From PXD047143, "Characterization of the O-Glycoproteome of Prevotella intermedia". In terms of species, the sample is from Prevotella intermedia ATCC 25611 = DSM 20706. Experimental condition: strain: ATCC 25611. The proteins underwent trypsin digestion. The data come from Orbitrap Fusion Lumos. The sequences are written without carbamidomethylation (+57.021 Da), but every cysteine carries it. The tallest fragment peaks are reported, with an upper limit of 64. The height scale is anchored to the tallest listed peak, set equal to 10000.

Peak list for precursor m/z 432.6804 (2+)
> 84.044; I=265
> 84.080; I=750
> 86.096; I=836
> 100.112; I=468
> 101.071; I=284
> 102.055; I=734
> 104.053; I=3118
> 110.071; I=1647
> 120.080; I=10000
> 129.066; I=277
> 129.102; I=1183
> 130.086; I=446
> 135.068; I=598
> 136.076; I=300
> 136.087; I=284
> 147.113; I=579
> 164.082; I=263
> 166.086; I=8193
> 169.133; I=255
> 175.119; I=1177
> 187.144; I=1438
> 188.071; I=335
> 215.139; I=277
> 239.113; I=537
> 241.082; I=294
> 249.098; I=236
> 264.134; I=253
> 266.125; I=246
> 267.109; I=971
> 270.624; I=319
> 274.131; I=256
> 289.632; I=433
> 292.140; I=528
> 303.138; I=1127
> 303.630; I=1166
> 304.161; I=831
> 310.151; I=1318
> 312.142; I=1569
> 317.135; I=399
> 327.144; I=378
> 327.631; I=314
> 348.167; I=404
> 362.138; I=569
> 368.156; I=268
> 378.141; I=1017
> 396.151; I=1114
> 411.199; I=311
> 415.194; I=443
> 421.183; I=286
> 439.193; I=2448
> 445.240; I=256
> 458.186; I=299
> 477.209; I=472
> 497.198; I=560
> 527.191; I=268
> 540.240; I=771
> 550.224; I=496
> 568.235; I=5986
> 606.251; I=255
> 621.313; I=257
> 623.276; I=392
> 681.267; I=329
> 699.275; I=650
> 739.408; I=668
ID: ATHEEMF (confidence 0.90)
Modifications: none
Molecular formula: C37H53N9O13S
Error: -2.4 ppm
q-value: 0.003
Termini: one end was not made by the enzyme
Ions assigned:
120.08 immonium F
166.09 y1
568.24 b5
104.05 immonium M
439.19 b4
110.07 immonium H
310.15 b3
396.15 internal HEE
378.14 internal HEE-H2O
267.11 internal HE
540.24 a5
102.06 immonium E
699.28 b6
497.20 internal THEE
239.11 internal TH
292.14 b3-H2O
550.22 b5-H2O
681.27 b6-H2O
411.20 a4
421.18 b4-H2O
527.19 internal HEEM
368.16 internal THE
84.04 immonium E-H2O
249.10 internal HE-H2O